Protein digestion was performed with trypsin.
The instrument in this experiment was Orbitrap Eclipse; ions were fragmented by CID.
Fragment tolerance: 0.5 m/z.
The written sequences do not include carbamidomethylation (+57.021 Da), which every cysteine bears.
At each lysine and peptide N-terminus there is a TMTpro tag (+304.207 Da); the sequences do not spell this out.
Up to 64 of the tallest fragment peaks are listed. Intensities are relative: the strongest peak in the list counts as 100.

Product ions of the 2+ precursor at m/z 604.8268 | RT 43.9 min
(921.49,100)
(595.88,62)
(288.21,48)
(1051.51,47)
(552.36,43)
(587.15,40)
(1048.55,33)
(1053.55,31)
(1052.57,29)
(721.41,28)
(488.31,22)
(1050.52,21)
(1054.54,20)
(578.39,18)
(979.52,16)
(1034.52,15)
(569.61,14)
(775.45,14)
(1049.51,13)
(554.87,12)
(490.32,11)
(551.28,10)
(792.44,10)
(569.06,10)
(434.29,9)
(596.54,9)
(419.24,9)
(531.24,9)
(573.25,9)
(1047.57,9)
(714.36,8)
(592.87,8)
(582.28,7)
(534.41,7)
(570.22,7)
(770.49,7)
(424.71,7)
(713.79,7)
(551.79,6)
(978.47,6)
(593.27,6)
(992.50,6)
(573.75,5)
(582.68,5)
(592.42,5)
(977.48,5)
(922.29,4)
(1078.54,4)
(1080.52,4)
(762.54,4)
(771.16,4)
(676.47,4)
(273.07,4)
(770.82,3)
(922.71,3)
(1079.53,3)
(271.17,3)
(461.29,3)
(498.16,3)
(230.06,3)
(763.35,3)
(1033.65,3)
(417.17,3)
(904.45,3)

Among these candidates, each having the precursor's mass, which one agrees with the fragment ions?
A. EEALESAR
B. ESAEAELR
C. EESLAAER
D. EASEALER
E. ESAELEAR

B, namely ESAEAELR. Ion matches (b and y): 4 for A, 10 for B, 4 for C, 8 for D and 6 for E.

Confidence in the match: 99%
Marked peaks:
271.17 → y2-17
288.21 → y2
417.17 → y3
434.29 → b1
488.31 → y4
592.42 → b3
595.88 → precursor-18^2
721.41 → b4
775.45 → y7
792.44 → b5
921.49 → b6
922.29 → b6 isotope
1034.52 → b7